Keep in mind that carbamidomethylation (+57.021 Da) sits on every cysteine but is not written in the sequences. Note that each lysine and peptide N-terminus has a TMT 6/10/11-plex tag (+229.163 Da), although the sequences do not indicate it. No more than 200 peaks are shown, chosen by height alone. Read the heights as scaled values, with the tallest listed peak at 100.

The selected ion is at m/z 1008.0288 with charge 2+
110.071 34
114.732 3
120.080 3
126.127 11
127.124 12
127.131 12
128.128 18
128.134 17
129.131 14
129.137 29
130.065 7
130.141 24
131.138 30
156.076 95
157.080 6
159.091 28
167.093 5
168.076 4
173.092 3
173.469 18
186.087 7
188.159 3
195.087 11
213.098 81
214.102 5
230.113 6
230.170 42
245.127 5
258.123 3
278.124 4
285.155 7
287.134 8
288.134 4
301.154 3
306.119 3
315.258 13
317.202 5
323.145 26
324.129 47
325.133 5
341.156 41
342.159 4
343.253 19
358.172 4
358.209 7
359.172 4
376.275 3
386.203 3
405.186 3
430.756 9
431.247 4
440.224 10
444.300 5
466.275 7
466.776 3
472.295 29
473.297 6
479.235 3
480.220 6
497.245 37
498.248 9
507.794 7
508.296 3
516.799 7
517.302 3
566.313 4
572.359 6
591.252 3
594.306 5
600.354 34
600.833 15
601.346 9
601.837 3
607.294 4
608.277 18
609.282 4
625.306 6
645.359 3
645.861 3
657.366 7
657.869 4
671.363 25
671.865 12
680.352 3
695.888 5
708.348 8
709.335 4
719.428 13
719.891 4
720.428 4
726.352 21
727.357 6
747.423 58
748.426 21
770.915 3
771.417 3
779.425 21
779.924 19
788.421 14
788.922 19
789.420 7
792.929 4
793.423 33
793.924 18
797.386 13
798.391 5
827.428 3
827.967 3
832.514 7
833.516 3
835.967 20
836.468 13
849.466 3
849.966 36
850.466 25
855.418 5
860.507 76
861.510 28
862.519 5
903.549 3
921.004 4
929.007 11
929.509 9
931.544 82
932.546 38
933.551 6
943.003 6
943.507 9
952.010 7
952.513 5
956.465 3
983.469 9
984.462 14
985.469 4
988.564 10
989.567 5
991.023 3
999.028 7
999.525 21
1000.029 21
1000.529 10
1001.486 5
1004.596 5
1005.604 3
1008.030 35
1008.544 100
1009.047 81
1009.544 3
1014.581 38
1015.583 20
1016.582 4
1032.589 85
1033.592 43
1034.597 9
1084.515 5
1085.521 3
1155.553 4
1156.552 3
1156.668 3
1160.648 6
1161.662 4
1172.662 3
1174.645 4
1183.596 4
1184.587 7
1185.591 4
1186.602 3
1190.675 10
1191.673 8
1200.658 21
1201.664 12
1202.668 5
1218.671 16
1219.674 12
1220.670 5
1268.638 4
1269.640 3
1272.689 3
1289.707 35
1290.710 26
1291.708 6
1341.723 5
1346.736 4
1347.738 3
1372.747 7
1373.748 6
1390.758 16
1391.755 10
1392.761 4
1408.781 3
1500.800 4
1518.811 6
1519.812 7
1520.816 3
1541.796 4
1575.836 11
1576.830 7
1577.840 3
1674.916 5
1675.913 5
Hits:
1. IEQFLATWATQGVQGH (confident)
Mods: only the fixed ones; Chemical formula: C89[13C]4H140N23[15N]O26; Error: -2.2 ppm; Matched intensity: 69%; Bond coverage: 15 of 15; Protein: Kynureninase (BNA5, G0S6V5); Protein positions: 84-99; Taxon: Chaetomium thermophilum; Cleavage: one end was not made by the enzyme; Residues whose order the peaks leave open: none
Peaks accounted for: 156.08 = y_1, 213.10 = y_2, 341.16 = y_3, 440.22 = y_4, 497.25 = y_5, 625.31 = y_6, 726.35 = y_7, 797.39 = y_8, 983.47 = y_9, 1084.52 = y_10, 1155.55 = y_11, 1268.64 = y_12, 343.25 = b_1, 472.30 = b_2, 600.35 = b_3, 747.42 = b_4, 860.51 = b_5, 931.54 = b_6, 1032.59 = b_7, 1218.67 = b_8, 1289.71 = b_9, 1390.76 = b_10, 1518.81 = b_11, 1575.84 = b_12, 1674.92 = b_13, 195.09 = y_2-18, 323.15 = y_3-18, 324.13 = y_3-17, 480.22 = y_5-17, 608.28 = y_6-17, 1014.58 = b_7-18, 1200.66 = b_8-18, 1272.69 = b_9-17, 1372.75 = b_10-18, 1500.80 = b_11-18, 315.26 = a_1, 444.30 = a_2, 572.36 = a_3, 719.43 = a_4, 832.51 = a_5, 903.55 = a_6, 1004.60 = a_7, 1190.68 = a_8, 999.03 = p-18^2, 999.53 = p-17^2, 1008.03 = p^2, 173.09 = internal AT, 186.09 = internal QG, 230.11 = internal TQ, 258.12 = internal WA, 285.16 = internal QGV, 287.13 = internal TQG, 288.13 = internal TW, 358.17 = internal ATQG, 359.17 = internal ATW, 386.20 = internal TQGV, 110.07 = imm H, 120.08 = imm F, 159.09 = imm W, 230.17 = whole tag, 126.13 = tag reporter, 127.12 = tag reporter, 127.13 = tag reporter, 128.13 = tag reporter, 128.13 = tag reporter, 129.13 = tag reporter, 129.14 = tag reporter, 130.14 = tag reporter, 131.14 = tag reporter, 157.08 = y_1 M+1, 214.10 = y_2 M+1, 325.13 = y_3-17 M+1, 342.16 = y_3 M+1, 473.30 = b_2 M+1, 498.25 = y_5 M+1, 609.28 = y_6-17 M+1, 720.43 = a_4 M+1, 727.36 = y_7 M+1, 748.43 = b_4 M+1, 798.39 = y_8 M+1, 833.52 = a_5 M+1, 861.51 = b_5 M+1, 862.52 = b_5 M+2, 932.55 = b_6 M+1, 933.55 = b_6 M+2, 1000.03 = p-17^2 M+1, 1000.53 = p-17^2 M+2, 1005.60 = a_7 M+1, 1015.58 = b_7-18 M+1, 1016.58 = b_7-18 M+2, 1033.59 = b_7 M+1, 1034.60 = b_7 M+2, 1085.52 = y_10 M+1, 1156.55 = y_11 M+1, 1191.67 = a_8 M+1, 1201.66 = b_8-18 M+1, 1202.67 = b_8-18 M+2, 1219.67 = b_8 M+1, 1220.67 = b_8 M+2, 1269.64 = y_12 M+1, 1290.71 = b_9 M+1, 1291.71 = b_9 M+2, 1373.75 = b_10-18 M+1, 1391.76 = b_10 M+1, 1392.76 = b_10 M+2, 1519.81 = b_11 M+1, 1520.82 = b_11 M+2, 1576.83 = b_12 M+1, 1577.84 = b_12 M+2, 1675.91 = b_13 M+1

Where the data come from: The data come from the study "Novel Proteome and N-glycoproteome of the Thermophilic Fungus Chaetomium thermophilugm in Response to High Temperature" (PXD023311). organism=Thermochaetoides thermophila. Experimental condition: strain: CGMCC 3.17990; material: mycelium; medium: CCM medium; time: 3 days growth; temperature: 30, 50 and 55 °C mixed in one TMT set; fraction: 3. Digestion enzyme: trypsin. Spectra from Q Exactive Plus, fragmentation method HCD.